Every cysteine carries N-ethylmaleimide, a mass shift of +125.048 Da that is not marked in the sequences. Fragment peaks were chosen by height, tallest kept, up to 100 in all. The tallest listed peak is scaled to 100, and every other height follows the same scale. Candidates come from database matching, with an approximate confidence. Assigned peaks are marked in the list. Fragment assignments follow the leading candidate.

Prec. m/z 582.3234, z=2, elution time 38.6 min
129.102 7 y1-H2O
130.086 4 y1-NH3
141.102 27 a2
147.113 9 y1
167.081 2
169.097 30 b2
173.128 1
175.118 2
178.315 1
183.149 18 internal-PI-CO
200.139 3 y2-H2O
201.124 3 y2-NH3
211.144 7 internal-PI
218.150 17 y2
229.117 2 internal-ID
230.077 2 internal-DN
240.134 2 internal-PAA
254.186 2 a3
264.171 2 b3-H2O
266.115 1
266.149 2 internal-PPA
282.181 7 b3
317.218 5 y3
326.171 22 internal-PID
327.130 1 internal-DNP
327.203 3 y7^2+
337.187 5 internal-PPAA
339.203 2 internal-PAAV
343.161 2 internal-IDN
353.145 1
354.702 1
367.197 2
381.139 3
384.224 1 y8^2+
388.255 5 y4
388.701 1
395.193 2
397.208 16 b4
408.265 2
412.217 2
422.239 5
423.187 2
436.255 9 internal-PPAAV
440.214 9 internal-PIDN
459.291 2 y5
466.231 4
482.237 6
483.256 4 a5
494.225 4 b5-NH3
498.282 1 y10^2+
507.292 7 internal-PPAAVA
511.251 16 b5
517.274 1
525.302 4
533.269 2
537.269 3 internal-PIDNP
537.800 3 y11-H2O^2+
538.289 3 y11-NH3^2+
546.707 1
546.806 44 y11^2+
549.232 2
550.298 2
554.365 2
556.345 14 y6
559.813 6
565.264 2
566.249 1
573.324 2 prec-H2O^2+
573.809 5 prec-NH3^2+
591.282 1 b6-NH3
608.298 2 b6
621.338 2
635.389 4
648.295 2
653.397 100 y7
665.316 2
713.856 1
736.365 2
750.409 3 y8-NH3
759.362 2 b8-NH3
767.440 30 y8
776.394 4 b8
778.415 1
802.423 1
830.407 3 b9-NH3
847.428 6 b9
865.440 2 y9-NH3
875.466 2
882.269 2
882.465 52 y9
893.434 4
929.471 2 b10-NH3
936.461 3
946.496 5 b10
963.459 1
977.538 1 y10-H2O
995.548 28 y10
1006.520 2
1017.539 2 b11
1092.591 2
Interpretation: APIDNPPAAVAK (secure)
Modifications: none
Elemental formula: C52H86N14O16
Theoretical neutral mass: 1162.6346 Da
Explained intensity: 86%
Cleavages seen: 11 of 11
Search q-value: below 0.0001
Cleavage: one end was not made by the enzyme
Stretches of unproven order: none

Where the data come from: Organisms in this study: Yarrowia lipolytica and Rhodotorula toruloides. Enzyme used for proteolysis: trypsin. These are HCD spectra.